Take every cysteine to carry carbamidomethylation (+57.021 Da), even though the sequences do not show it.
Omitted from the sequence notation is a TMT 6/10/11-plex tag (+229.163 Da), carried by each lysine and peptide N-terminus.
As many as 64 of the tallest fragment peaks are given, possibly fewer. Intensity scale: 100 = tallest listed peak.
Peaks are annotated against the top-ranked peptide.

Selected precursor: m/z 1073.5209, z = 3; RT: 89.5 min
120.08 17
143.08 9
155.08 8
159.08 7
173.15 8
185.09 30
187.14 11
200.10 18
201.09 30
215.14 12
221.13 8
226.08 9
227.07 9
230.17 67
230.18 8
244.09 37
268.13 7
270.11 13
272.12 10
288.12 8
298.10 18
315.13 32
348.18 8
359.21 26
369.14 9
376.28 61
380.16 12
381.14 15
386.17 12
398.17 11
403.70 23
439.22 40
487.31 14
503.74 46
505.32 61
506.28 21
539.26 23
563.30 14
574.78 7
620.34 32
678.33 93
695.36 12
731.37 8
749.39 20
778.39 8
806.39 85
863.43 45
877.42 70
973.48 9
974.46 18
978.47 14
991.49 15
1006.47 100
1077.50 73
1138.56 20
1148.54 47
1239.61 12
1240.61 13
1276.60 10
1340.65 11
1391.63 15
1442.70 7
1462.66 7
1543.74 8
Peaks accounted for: 376.28 is y1 +K | 505.32 is y2 +E | 620.34 is y3 +D | 749.39 is y4 +E | 863.43 is y5 +N | 991.49 is y6 +Q | 1138.56 is y7 +F | 1239.61 is y8 +T | 1340.65 is y9 +T | 359.21 is b1 +E | 506.28 is b2 +F | 563.30 is b3 +G | 678.33 is b4 +D | 806.39 is b5 +Q | 877.42 is b6 +A | 1006.47 is b7 +E | 1077.50 is b8 +A | 1148.54 is b9 +A | 1276.60 is b10 +Q | 1391.63 is b11 +D | 1462.66 is b12 +A | 487.31 is y2-H2O | 731.37 is y4-H2O | 973.48 is y6-H2O | 974.46 is y6-NH3 | 778.39 is a5 | 978.47 is a7 | 143.08 is int AA | 187.14 is int TL-CO | 200.10 is int QA | 201.09 is int AE | 215.14 is int TL | 244.09 is int DQ | 270.11 is int DAT-H2O | 272.12 is int AEA | 288.12 is int DAT | 315.13 is int DQA | 386.17 is int AAQD | 120.08 is imm. F | 230.17 is cleaved tag | 1240.61 is y8 iso1
Hits:
- EFGDQAEAAQDATLTTTTFQNEDEK (prob. 99%)
PTMs: only the fixed ones; Calculated monoisotopic mass: 3217.5305 Da; Matched intensity: 78%; Backbone bonds with an ion: 21 of 24; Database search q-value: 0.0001; Species: Homo sapiens; Measured neutral mass: 3217.541 Da

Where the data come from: The sample was taken from Homo sapiens. The sample: run type: fraction series; material: cells; fraction: 1. Proteolytic enzyme: trypsin. Instrument used: Q Exactive HF. Fragmentation used: HCD.